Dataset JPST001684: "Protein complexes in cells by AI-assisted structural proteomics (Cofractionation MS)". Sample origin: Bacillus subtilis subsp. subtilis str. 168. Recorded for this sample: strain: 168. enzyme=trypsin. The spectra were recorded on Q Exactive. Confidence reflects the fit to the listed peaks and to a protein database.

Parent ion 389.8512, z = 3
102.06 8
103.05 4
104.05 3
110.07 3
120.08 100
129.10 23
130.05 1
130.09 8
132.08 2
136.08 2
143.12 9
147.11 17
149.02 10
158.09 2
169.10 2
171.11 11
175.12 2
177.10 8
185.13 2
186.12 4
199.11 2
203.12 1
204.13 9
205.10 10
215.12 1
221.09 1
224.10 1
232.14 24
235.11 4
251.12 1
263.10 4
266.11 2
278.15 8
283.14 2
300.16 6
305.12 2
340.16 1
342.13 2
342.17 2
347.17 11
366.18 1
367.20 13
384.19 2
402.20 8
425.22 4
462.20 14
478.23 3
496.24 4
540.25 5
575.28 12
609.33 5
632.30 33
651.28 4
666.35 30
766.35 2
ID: DGKTPEDFMK
Match confidence: very high, 98%
Chemical formula: C50H78N12O18S
Monoisotopic mass: 1166.5278 Da
Mass error: +3.4 ppm
Intensity explained: 43%
Backbone bonds with an ion: 5 of 9
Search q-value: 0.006
Observed mass: 1166.532 Da
Residues whose order the peaks leave open: D1-T4, P5-E6
What each peak is:
147.11 y1
278.15 y2
425.22 y3
540.25 y4
766.35 y6
402.20 b4
129.10 y1-H2O
130.09 y1-NH3
651.28 y5-H2O
283.14 b3-H2O
384.19 b4-H2O
342.13 internal-PED
102.06 Imm-E
104.05 Imm-M
120.08 Imm-F